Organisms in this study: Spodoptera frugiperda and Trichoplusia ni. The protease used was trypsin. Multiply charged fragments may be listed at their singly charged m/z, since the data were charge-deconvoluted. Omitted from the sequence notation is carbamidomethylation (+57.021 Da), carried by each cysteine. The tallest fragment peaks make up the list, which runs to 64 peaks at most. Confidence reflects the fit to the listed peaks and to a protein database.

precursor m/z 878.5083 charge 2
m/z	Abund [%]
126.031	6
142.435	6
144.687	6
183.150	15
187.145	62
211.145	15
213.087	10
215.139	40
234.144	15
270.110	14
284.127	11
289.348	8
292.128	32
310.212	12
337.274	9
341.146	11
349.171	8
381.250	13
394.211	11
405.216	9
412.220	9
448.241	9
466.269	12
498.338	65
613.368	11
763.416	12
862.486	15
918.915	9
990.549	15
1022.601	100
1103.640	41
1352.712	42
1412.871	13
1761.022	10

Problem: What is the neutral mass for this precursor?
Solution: 1755.002 Da; that is (m/z − 1.00728) times 2.

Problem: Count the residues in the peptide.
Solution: Residues: 16.

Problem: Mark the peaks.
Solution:
187.145  a2
215.139  b2
234.144  y2
310.212  int. PLV
349.171  y3
448.241  y4
763.416  y7
862.486  y8
990.549  y9
1103.640  y10

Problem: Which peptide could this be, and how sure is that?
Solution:
1. TLEPLVLQVTTLVN(+0.98)SK, very high

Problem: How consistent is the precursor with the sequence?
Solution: theoretical_mz=878.5088; error=-0.5 ppm.

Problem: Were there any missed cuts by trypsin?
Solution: Zero missed sites.